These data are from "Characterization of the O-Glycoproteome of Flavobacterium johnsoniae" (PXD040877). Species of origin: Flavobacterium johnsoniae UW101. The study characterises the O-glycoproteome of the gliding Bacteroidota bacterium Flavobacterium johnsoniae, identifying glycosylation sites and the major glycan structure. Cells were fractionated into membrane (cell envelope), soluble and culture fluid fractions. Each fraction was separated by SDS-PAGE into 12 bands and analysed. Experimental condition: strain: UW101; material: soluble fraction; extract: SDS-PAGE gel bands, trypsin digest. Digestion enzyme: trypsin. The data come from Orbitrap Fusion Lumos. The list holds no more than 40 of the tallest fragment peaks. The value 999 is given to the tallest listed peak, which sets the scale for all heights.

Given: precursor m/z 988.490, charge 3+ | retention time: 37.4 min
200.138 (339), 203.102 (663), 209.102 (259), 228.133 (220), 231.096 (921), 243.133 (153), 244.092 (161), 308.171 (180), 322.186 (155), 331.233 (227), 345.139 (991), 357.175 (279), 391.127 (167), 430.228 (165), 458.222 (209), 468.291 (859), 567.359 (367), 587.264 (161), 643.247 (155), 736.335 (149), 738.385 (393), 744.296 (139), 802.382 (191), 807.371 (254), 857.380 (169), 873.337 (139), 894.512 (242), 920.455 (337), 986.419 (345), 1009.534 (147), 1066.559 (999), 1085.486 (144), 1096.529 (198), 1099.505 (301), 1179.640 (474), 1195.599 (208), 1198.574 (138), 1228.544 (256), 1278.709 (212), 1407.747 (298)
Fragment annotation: {"y3": 331.233, "y4": 468.291, "y5": 567.359, "y8": 894.512, "y9": 1009.534, "y10": 1066.559, "y11": 1179.640, "y12": 1278.709, "y13": 1407.747, "b2": 231.096, "b3": 345.139, "b4": 458.222, "b5": 587.264, "a2": 203.102, "a4": 430.228, "internal-NI-CO": 200.138, "internal-HA": 209.102, "internal-NI": 228.133, "internal-IE": 243.133, "internal-EN": 244.092, "internal-VHA": 308.171, "internal-HAI": 322.186, "internal-ENI": 357.175}
ID: TENIEILM[Dioxidation]NHDTLEVLGDNNVVHAIK
Chance of being right: 85%
Modified residues: dioxidation on M8; Formula: C126H207N35O45S; Calculated monoisotopic mass: 2962.4706 Da; Intensity explained: 70%; Backbone bonds with an ion: 13 of 25; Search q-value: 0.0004; Organism: Flavobacterium johnsoniae; Neutral mass: 2962.448 Da; Order not fixed by the main ion series: T1-E2, I6-L13, N19-V21, A24-K26